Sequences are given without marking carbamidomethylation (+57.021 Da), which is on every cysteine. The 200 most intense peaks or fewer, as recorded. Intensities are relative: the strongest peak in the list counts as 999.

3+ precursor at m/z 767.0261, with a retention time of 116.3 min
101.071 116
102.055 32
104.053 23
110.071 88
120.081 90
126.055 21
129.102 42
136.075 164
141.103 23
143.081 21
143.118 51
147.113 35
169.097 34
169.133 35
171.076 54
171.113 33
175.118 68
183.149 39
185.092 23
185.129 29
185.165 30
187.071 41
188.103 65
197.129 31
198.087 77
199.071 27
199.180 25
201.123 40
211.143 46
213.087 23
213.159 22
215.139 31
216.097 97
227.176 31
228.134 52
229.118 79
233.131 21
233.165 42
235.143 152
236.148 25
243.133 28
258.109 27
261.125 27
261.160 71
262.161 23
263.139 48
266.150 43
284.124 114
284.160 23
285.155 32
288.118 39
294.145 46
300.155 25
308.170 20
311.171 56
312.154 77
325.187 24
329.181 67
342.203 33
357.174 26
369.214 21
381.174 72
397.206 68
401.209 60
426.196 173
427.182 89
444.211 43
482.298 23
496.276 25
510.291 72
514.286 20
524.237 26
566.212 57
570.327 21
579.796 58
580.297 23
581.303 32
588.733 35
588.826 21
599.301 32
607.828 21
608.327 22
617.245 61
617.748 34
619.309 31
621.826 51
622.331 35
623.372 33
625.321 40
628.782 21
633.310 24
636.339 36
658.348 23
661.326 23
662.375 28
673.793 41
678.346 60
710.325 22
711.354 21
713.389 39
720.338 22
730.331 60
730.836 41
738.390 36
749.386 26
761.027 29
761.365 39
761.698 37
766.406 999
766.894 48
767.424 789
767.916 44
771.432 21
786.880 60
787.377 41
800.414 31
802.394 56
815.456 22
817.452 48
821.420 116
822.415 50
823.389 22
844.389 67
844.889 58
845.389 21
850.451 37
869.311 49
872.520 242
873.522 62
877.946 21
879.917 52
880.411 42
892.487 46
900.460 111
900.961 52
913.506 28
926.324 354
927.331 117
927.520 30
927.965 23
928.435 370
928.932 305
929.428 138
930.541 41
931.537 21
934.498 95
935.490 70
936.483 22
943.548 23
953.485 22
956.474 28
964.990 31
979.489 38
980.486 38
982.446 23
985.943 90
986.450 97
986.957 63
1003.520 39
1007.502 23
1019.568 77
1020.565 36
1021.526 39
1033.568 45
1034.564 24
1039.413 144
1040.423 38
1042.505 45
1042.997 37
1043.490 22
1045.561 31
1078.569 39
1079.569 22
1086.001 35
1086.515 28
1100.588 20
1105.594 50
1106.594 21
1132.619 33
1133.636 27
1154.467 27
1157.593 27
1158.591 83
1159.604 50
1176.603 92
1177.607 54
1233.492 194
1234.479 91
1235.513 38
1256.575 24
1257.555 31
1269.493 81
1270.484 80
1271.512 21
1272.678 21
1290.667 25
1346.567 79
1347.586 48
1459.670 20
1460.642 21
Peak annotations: 928.435 [y17 2+]; 926.324 [y8]; 928.932 [y17 2+ M+1]; 1233.492 [y11]; 426.196 [b4-H2O]; 1039.413 [y9]; 929.428 [y17 2+ M+2]; 927.331 [y8 M+1]; 101.071 [a1]; 284.124 [int DPA]; 986.450 [y18 2+ M+1]; 216.097 [b2]; 985.943 [y18 2+]; 427.182 [b4-NH3]; 110.071 [imm. H]; 229.118 [int LD]; 1346.567 [y12]; 198.087 [b2-H2O]; 312.154 [b3-NH3]; 510.291 [int PADLL]; 935.490 [b9-H2O]; 397.206 [int LDPA]; 175.118 [y1]; 329.181 [b3]; 844.389 [y15 2+]; 188.103 [a2]; 986.957 [y18 2+ M+2]; 617.245 [y11 2+]; 786.880 [y14 2+]; 730.331 [y13 2+]; 844.889 [y15 2+ M+1]; 566.212 [y4]; 311.171 [b3-H2O]; 879.917 [y16 2+]; 621.826 [b12-H2O 2+]; 1105.594 [b11-H2O]; 869.311 [y7]; 1042.505 [y19 2+]; 444.211 [b4]; 880.411 [y16 2+ M+1]; 187.071 [int AD]; 787.377 [y14 2+ M+1]; 730.836 [y13 2+ M+1]; 673.793 [y12 2+]; 201.123 [int SL]; 761.365 [parent-H2O 3+ M+1]; 1040.423 [y9 M+1]; 761.698 [parent-H2O 3+ M+2]; 1086.001 [y20 2+]; 622.331 [b12-H2O 2+ M+1]; 588.733 [y10 2+]; 169.097 [int PA]; 617.748 [y11 2+ M+1]; 342.203 [int DLL]; 623.372 [int PADLLI]; 227.176 [int LL]; 761.027 [parent-H2O 3+]; 199.071 [b2-NH3]; 524.237 [b5-NH3]; 300.155 [int ADL]; 199.180 [int LL-CO]; 104.053 [imm. M]; 213.087 [int DP]; 185.092 [int DP-CO]; 141.103 [int PA-CO]; 953.485 [b9]; 823.389 [b8-NH3]; 845.389 [y15 2+ M+2]; 1106.594 [b11-H2O M+1]; 308.170 [int IGH]; 1459.670 [y13]
Proposed sequence: QSLDPADLLIGHIGGMDCCAR (99%)
Monoisotopic mass: 2298.0555 Da | Error: +0.4 ppm | Matched intensity: 41% | Bond coverage: 16 of 20 | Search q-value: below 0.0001 | Precursor neutral mass: 2298.056 Da
Probable co-eluting peptide: GLGEPVDVFAFPER, charge 2, m/z 766.89; its peaks: 171.113 [b2]; 228.134 [b3]; 357.174 [b4]; 980.486 [y8]; 1176.603 [y10]

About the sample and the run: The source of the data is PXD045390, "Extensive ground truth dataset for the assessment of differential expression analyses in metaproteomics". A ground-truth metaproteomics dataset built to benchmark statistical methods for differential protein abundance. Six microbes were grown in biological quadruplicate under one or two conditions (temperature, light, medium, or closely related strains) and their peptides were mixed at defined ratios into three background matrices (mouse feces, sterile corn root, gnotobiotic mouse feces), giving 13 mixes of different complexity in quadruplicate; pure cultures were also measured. Peptides were generated by digestion with trypsin. For these measurements the instrument was Orbitrap Exploris 480 and fragmentation was done by HCD.